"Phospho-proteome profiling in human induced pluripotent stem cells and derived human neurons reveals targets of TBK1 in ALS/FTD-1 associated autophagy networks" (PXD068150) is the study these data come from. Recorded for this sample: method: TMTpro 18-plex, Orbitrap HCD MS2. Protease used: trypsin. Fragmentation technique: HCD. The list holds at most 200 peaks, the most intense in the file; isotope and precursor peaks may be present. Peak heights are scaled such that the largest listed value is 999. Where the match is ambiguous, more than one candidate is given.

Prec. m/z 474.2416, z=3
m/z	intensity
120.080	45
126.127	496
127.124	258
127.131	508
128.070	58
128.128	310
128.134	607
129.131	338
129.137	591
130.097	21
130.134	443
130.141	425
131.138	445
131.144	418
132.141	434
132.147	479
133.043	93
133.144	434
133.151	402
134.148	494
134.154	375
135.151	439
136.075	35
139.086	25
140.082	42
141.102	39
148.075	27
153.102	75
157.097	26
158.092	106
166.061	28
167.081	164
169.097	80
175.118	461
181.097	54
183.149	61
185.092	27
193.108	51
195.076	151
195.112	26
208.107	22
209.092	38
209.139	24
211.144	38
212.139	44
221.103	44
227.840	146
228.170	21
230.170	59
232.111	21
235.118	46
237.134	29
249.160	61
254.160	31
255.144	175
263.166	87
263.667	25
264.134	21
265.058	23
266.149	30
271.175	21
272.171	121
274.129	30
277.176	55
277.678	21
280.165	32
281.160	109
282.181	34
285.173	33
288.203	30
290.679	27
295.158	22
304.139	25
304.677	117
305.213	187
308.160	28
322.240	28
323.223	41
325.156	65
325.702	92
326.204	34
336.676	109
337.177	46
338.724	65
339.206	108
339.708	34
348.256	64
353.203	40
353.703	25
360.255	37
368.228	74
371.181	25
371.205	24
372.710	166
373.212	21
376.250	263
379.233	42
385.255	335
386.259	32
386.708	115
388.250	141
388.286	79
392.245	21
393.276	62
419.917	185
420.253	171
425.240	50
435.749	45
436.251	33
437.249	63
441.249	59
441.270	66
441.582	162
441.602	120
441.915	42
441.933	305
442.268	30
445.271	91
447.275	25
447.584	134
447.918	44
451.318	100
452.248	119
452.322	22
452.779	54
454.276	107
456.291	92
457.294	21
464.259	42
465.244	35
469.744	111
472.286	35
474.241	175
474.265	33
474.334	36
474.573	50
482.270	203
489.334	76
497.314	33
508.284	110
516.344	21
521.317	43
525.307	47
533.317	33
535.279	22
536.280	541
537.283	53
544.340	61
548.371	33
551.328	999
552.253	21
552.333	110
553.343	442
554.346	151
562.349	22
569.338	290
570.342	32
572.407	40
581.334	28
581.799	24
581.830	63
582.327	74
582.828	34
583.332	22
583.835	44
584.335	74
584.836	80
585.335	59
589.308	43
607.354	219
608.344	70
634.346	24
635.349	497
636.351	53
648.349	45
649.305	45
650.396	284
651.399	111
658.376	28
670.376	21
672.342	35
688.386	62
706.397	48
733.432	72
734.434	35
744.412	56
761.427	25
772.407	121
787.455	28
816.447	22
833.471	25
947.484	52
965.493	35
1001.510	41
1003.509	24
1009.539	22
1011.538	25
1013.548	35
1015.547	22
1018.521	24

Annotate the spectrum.
551.328 -> y5-H3PO4, 128.134 -> reporter, 129.137 -> reporter, 536.280 -> b2, 127.131 -> reporter, 635.349 -> b3, 126.127 -> reporter, 134.148 -> reporter, 132.147 -> reporter, 175.118 -> y1, 131.138 -> reporter, 130.134 -> reporter, 135.151 -> reporter, 132.141 -> reporter, 133.144 -> reporter, 130.141 -> reporter, 131.144 -> reporter, 133.151 -> reporter, 134.154 -> reporter, 129.131 -> reporter, 385.255 -> y3, 128.128 -> reporter, 376.250 -> b1, 127.124 -> reporter, 607.354 -> a3, 305.213 -> cleaved tag, 474.241 -> parent+++, 441.582 -> parent-H3PO4+++, 772.407 -> b4, 386.708 -> b4++, 469.744 -> b6-H3PO4++, 552.333 -> y5-H3PO4 M+1, 508.284 -> a2, 454.276 -> y4-H3PO4, 158.092 -> y1-NH3, 133.043 -> immonium C(cam), 368.228 -> y3-NH3, 325.156 -> y5++, 348.256 -> a1, 688.386 -> y6-H3PO4, 744.412 -> a4, 537.283 -> b2 M+1, 636.351 -> b3 M+1, 947.484 -> y8-H3PO4, 474.573 -> parent+++ M+1, 649.305 -> y5, 441.915 -> parent-H3PO4+++ M+1, 386.259 -> y3 M+1, 288.203 -> y2, 787.455 -> y7-H3PO4, 271.175 -> y2-NH3, 552.253 -> y4

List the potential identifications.
[TMTpro]-AC[Carbamidomethyl]VHPS[Phospho]PLR
Estimated confidence: 95%
Close rivals: nothing close

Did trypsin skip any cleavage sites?
None.

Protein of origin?
Histone-lysine N-methyltransferase KMT5C (KMT5C, Q86Y97), residues 285 to 293.